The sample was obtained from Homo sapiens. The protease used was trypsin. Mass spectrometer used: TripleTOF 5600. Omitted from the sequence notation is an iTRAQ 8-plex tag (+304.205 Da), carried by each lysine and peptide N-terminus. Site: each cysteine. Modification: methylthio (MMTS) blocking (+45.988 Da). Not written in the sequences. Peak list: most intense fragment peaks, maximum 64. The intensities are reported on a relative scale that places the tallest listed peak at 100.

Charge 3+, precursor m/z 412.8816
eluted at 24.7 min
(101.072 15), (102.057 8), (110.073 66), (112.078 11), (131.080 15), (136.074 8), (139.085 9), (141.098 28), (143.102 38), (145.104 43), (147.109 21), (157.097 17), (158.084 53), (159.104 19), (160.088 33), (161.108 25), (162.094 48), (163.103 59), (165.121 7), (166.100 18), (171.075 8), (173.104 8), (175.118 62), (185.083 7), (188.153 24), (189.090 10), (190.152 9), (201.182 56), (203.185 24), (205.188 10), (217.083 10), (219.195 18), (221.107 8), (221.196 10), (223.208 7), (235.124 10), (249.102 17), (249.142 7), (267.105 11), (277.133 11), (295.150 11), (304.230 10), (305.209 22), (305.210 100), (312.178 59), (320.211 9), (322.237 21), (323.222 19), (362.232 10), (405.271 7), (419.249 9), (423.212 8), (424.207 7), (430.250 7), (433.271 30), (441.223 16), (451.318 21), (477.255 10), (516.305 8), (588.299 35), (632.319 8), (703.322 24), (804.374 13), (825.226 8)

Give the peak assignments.
101.072 [immonium Q]; 102.057 [immonium E]; 110.073 [immonium H]; 175.118 [y1]; 295.150 [y2-17]; 312.178 [y2]; 405.271 [a1]; 423.212 [y3-18]; 433.271 [b1]; 441.223 [y3]; 516.305 [b2-18]; 588.299 [y4]; 632.319 [b3-17]; 703.322 [y5]; 804.374 [y6]

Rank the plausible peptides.
QTDFEHR [99%]

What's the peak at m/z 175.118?
The peak at m/z 175.118 comes from y1, that is, the last residue (R), charge 1+.

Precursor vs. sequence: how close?
m/z calculated: 412.8807. Resulting error: +2.3 ppm.

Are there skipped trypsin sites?
None.

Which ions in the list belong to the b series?
b1.